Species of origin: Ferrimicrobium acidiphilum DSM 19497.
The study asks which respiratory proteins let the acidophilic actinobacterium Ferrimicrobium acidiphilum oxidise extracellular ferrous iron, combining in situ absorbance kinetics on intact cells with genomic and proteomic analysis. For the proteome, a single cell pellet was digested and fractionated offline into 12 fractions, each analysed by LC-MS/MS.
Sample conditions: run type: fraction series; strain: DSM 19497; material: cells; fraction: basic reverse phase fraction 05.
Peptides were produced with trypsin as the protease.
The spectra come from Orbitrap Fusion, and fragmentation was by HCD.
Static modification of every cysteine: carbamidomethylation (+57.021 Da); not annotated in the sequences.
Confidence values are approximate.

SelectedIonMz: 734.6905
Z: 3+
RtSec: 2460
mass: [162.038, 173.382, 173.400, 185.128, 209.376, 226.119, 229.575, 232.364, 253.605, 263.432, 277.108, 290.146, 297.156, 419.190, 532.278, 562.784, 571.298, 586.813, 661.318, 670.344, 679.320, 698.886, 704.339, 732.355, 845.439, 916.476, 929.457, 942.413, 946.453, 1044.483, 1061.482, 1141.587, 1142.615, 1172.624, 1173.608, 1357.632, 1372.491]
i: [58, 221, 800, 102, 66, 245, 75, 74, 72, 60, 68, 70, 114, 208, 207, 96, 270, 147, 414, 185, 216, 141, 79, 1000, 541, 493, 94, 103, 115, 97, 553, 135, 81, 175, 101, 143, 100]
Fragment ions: [(290.146, "y2"), (419.190, "y3"), (532.278, "y4"), (661.318, "y5"), (732.355, "y6"), (845.439, "y7"), (916.476, "y8"), (1141.587, "y10"), (571.298, "y10^2"), (185.128, "b2"), (670.344, "b6"), (946.453, "b8"), (1061.482, "b9"), (1357.632, "b12"), (562.784, "y10-NH3^2"), (226.119, "int PQ"), (297.156, "int PQA")]
Proposed peptides:
1. IALENEFEDPQALAELEDR: almost certain, 99%
Modifications: none; Chemical formula: C95H148N24O36; Error: +0.4 ppm; Share of listed intensity explained: 63%; Bonds covered: 11 of 18; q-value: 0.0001; Source protein: DNA repair protein RecN (recN, A0A0D8FYB3); Taxon: Ferrimicrobium acidiphilum; Measured neutral mass: 2201.050 Da